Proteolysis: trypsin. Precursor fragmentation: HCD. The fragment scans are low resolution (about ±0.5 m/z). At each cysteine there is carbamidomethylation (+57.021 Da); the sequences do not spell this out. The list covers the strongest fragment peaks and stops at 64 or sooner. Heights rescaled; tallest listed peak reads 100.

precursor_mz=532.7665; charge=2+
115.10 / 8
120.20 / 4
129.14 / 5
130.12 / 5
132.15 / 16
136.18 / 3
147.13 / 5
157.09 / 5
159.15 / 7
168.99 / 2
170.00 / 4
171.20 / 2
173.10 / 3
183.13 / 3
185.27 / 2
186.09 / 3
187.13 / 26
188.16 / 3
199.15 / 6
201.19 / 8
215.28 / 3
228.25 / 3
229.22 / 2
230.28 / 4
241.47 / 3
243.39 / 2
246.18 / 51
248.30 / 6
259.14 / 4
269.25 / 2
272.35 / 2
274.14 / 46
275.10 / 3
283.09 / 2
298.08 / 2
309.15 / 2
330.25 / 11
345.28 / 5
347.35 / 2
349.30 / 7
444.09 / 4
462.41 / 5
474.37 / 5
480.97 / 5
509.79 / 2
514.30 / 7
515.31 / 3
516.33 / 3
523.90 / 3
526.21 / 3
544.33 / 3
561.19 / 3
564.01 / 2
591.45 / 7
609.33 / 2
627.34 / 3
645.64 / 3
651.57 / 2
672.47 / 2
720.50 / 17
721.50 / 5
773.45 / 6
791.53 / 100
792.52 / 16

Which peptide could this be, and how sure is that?
SWAEELTTK [99%]

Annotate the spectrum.
791.53 is y7 | 246.18 is a2 | 274.14 is b2 | 720.50 is y6 | 792.52 is y7 iso1 | 591.45 is y5 | 349.30 is y3 | 159.15 is Imm-W | 248.30 is y2 | 147.13 is y1 | 462.41 is y4 | 474.37 is b4 | 721.50 is y6 iso1 | 345.28 is b3 | 230.28 is y2-H2O

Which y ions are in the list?
y1, y2, y3, y4, y5, y6 and y7.

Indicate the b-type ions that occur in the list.
b2, b3 and b4.